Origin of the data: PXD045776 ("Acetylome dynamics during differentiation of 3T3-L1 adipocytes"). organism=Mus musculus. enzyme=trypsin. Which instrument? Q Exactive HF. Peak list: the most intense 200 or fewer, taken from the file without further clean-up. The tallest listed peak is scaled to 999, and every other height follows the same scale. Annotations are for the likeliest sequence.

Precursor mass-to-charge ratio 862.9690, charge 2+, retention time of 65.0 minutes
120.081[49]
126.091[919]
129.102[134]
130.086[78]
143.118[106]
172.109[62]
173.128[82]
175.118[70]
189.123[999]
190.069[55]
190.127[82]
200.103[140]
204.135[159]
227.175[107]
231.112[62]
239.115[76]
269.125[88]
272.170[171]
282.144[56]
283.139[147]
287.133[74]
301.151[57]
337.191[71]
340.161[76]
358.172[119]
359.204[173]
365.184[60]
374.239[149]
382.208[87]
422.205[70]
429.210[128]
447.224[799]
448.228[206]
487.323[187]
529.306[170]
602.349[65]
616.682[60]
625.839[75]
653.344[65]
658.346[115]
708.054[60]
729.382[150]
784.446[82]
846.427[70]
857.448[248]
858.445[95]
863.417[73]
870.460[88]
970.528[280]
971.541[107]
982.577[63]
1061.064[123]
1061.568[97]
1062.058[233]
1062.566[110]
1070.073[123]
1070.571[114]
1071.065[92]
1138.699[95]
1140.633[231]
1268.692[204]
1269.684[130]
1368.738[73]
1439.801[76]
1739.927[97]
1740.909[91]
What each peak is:
m/z 175.118: y1 +R
m/z 272.170: y2 +P
m/z 359.204: y3 +S
m/z 529.306: y5 +GL
m/z 658.346: y6 +E
m/z 729.382: y7 +A
m/z 857.448: y8 +Q
m/z 970.528: y9 +L
m/z 1140.633: y10 +K[+42.0106]
m/z 1268.692: y11 +Q
m/z 287.133: b3 +GQT
m/z 358.172: b4 +A
m/z 625.839: y11-H2O(2+)
m/z 269.125: b3-H2O
m/z 340.161: b4-H2O
m/z 283.139: internal-QTA-H2O
m/z 301.151: internal-QTA
m/z 126.091: imm. K(ac)-NH3
m/z 143.118: imm. K(ac)
m/z 858.445: y8 13C
Hits:
  GQTAVQK[+42.0106]LQAEGLSPR 0.99
Mods: acetylation on K7
Molecular formula: C73H125N23O25
Theoretical neutral mass: 1723.9217 Da
Precursor error: +1.0 ppm
Cleavages seen: 12 of 15
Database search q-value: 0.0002
Protein: Carbonyl reductase [NADPH] 1 (Cbr1, P48758)
Protein's organism: Mus musculus
Neutral mass: 1723.923 Da
Residues the ladder does not order: G1-T3, G12-L13